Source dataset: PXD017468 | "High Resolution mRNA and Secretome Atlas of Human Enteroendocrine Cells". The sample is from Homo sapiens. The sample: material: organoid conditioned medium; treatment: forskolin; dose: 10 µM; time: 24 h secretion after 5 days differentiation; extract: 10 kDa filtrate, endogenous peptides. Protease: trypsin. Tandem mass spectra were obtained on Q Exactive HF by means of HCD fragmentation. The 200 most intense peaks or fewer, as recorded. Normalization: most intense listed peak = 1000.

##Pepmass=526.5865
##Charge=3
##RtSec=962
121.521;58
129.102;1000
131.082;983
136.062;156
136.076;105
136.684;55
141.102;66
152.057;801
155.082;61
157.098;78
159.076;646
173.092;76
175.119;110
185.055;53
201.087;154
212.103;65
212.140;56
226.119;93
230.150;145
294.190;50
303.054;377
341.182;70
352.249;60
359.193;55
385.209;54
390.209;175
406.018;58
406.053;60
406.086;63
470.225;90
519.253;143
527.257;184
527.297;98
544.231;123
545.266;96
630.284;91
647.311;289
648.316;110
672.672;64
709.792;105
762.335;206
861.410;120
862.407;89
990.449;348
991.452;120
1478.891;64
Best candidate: SAAETKEVDQESQR - 99%
Intensity explained: 50%
Bond coverage: 8 of 13
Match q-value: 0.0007
Protein match: Beta-1,3-galactosyltransferase 5 (B3GALT5, Q9Y2C3)
Position in protein: 102-115
Species: Homo sapiens
Specificity: one end was not made by the enzyme
Interpreted peaks:
* 131.082 = a2
* 159.076 = b2
* 173.092 = int AE-CO
* 175.119 = y1
* 201.087 = int AE
* 212.103 = b3-H2O
* 212.140 = int TK-H2O
* 230.150 = int TK
* 341.182 = int ETK-H2O
* 359.193 = int ETK
* 390.209 = y3
* 519.253 = y4
* 630.284 = y5-NH3
* 647.311 = y5
* 648.316 = y5 13C
* 762.335 = y6
* 861.410 = y7
* 862.407 = y7 13C
* 990.449 = y8
* 991.452 = y8 13C